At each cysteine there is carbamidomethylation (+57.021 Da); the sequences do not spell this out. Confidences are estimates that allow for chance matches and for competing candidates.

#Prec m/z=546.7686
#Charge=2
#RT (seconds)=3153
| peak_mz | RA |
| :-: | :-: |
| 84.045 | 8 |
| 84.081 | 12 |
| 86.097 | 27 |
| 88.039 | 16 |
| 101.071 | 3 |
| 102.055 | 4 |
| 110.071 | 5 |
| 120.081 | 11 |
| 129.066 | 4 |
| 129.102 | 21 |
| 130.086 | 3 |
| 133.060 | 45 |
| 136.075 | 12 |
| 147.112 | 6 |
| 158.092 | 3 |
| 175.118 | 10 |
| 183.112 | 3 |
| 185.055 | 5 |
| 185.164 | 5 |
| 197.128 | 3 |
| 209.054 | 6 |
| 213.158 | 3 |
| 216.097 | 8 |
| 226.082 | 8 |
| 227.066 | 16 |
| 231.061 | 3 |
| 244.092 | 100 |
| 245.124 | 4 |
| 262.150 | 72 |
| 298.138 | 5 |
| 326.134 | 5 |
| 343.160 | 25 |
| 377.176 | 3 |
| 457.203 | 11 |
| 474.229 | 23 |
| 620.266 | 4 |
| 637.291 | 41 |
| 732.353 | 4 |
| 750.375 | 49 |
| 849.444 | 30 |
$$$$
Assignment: DQVIYPDSR - near certain, 99%
PTMs: none | Formula: C47H73N13O17 | Error: -1.9 ppm | Intensity explained: 78% | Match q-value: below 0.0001 | Protein match: ABCD3 (MEDL_44798, A0A8S3TQM2) | Location: 25-33 | Neutral mass: 1091.523 Da
Assignments: y1 = 175.118, y2 = 262.150, y3 = 377.176, y4 = 474.229, y5 = 637.291, y6 = 750.375, y7 = 849.444, b2 = 244.092, b3 = 343.160, y1-NH3 = 158.092, y2-NH3 = 245.124, y4-NH3 = 457.203, y5-NH3 = 620.266, b2-H2O = 226.082, b2-NH3 = 227.066, b3-NH3 = 326.134, a1 = 88.039, a2 = 216.097, int VI-CO = 185.164, int VI = 213.158, immonium Q-NH3 = 84.045, immonium L/I = 86.097, immonium Q = 101.071, immonium Y = 136.075

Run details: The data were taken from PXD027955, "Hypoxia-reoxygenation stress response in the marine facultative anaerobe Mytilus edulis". The sample analysed here came from Mytilus edulis. Sample conditions: material: digestive gland mitochondria; extract: phosphoprotein enrichment; treatment: normoxic control. Digestion of the proteins employed trypsin. Source instrument: Q Exactive.